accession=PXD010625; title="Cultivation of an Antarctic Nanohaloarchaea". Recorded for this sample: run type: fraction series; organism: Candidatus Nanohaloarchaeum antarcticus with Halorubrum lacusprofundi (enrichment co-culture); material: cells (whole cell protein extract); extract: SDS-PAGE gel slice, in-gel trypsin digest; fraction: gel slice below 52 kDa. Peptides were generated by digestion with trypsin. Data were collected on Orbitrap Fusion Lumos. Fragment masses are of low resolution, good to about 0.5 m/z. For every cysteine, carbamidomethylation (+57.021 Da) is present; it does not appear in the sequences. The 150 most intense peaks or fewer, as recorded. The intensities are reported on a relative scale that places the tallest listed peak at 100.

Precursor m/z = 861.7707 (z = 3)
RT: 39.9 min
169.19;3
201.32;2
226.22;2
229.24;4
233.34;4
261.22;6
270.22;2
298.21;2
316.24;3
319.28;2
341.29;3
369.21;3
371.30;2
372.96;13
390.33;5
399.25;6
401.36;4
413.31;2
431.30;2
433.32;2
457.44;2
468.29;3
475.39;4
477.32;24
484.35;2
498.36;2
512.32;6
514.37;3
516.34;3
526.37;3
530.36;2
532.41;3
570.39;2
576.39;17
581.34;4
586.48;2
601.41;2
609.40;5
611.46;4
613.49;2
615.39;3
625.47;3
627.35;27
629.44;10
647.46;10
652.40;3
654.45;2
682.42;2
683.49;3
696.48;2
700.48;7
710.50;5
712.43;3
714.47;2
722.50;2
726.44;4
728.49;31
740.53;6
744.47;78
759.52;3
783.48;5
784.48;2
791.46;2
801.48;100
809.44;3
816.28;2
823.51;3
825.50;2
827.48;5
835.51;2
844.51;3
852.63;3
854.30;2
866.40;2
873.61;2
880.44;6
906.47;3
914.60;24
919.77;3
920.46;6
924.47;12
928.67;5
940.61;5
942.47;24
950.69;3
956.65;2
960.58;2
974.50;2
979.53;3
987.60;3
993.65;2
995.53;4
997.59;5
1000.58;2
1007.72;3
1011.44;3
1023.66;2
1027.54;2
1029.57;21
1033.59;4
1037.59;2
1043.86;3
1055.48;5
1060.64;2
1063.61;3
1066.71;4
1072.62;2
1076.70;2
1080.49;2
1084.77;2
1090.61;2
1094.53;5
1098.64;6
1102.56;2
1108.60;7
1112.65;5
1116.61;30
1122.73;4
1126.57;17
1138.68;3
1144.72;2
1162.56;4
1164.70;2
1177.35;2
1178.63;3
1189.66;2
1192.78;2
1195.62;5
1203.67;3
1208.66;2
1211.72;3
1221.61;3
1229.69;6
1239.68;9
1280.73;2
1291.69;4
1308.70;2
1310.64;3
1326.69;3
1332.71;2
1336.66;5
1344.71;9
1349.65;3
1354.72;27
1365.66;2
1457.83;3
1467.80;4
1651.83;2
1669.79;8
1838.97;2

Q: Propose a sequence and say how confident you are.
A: FLVDGPVPDGEIDLSDLGPAVSASGR
Estimated confidence: confident

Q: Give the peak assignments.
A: 319.28: y3; 390.33: y4; 477.32: y5; 576.39: y6; 647.46: y7; 744.47: y8; 372.96: y8(2+); 801.48: y9; 914.60: y10; 1029.57: y11; 1116.61: y12; 1229.69: y13; 615.39: y13(2+); 1344.71: y14; 1457.83: y15; 1112.65: y23(2+); 261.22: b2; 475.39: b4; 532.41: b5; 728.49: b7; 825.50: b8; 940.61: b9; 997.59: b10; 1126.57: b11; 1239.68: b12; 1354.72: b13; 1467.80: b14; 1669.79: b16; 726.44: y8-18; 783.48: y9-18; 514.37: b5-18; 979.53: b10-18; 1108.60: b11-18; 1336.66: b13-18; 629.44: b6 or y7-18

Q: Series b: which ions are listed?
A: b2, b4, b5, b7, b8, b9, b10, b11, b12, b13, b14 and b16.

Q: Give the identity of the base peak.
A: The ion at m/z 801.48 is y9, corresponding to the last 9 residues (GPAVSASGR), charge 1+.

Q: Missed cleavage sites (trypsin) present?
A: Count: 0.